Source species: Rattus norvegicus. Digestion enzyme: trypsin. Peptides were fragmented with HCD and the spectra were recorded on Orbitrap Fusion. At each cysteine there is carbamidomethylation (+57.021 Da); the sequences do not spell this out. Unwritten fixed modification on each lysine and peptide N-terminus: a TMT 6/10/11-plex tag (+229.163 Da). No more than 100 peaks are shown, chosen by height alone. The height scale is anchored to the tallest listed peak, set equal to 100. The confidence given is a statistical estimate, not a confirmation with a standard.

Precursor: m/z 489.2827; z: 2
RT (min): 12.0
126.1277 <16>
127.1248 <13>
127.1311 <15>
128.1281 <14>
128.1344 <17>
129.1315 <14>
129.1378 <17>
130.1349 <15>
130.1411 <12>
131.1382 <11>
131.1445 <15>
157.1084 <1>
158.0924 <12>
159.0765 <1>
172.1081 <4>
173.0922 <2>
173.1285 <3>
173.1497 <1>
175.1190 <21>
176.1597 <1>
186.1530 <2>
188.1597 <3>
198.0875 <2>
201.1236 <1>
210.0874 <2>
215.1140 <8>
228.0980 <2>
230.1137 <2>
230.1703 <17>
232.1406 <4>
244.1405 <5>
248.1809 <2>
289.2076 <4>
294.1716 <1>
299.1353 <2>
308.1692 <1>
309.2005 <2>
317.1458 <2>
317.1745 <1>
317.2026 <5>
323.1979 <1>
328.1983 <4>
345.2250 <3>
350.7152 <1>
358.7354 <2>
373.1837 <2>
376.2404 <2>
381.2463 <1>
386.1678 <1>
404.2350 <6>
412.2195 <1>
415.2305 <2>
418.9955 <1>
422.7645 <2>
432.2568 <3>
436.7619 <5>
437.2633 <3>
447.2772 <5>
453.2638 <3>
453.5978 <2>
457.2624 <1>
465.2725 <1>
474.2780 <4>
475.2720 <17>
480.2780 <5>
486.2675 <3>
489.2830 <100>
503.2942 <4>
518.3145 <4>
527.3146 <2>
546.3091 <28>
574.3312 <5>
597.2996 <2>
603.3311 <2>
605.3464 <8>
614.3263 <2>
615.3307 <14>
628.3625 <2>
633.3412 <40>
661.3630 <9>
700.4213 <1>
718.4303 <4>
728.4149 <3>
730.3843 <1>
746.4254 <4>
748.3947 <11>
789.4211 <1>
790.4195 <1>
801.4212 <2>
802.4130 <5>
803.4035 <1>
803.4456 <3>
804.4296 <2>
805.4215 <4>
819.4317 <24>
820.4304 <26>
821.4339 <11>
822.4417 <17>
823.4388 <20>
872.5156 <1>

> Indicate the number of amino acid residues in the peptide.
8 residues long.

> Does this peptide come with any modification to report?
No modifications to list.

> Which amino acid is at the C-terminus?
Arginine [R].

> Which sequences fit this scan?
SSAASLGR
Probability correct: 99%

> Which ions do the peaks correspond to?
reporter ion (126.13) | reporter ion (127.12) | reporter ion (127.13) | reporter ion (128.13) | reporter ion (128.13) | reporter ion (129.13) | reporter ion (129.14) | reporter ion (130.13) | reporter ion (130.14) | reporter ion (131.14) | reporter ion (131.14) | y1-H2O (157.11) | y1-NH3 (158.09) | int. SA (159.08) | int. SL-CO (173.13) | y1 (175.12) | int. SL (201.12) | y2-NH3 (215.11) | int. SAA (230.11) | tag ion (230.17) | y2 (232.14) | a1 (289.21) | int. SAAS (317.15) | b1 (317.20) | y3-NH3 (328.20) | y3 (345.23) | a2 (376.24) | b2 (404.24) | y4-NH3 (415.23) | y4 (432.26) | a3 (447.28) | b3-H2O (457.26) | b3 (475.27) | p-H2O 2+ (480.28) | y5-NH3 (486.27) | p 2+ (489.28) | y5 (503.29) | a4 (518.31) | b4 (546.31) | y6 (574.33) | a5 (605.35) | b5-H2O (615.33) | b5 (633.34) | y7 (661.36) | a6 (718.43) | b6-H2O (728.41) | b6 (746.43) | b7 (803.45)

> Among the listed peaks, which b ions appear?
b1, b2, b3, b4, b5, b6 and b7.

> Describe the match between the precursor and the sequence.
Against the calculated m/z of 489.2825, the error is +0.4 ppm.

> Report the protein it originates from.
Arf-GAP with GTPase, ANK repeat and PH domain-containing protein 2 (Agap2, Q8CGU4), residues 1171 to 1178.